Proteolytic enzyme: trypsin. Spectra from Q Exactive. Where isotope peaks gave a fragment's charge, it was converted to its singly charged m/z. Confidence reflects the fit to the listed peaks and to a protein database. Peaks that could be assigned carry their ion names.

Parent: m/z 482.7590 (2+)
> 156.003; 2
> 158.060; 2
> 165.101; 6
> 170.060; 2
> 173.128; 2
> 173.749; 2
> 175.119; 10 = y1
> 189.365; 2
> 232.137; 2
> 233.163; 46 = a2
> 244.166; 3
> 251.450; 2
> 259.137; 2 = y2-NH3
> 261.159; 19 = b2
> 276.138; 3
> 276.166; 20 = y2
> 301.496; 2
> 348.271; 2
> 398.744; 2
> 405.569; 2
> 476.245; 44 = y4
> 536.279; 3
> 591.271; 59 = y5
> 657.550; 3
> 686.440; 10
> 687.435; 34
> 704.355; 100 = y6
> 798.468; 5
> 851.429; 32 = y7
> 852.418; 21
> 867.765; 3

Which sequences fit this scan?
IFLDAETR - very strong

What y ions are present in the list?
y1, y2, y4, y5, y6 and y7.

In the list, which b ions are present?
b2.

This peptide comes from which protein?
Propionyl-CoA carboxylase alpha chain, mitochondrial (PCCA, P05165), residues 306 to 313.

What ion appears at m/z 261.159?
m/z 261.159: b2, the first 2 residues (IF), charge 1+.